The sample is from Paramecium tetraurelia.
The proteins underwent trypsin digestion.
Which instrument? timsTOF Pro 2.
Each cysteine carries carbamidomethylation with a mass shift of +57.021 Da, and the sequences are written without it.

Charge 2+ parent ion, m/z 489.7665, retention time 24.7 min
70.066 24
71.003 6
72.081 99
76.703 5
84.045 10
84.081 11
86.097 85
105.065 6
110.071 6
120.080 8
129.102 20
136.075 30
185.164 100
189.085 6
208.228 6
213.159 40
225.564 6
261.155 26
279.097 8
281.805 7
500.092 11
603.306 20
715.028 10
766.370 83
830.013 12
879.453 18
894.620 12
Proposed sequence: no reliable match
Neutral mass: 977.518 Da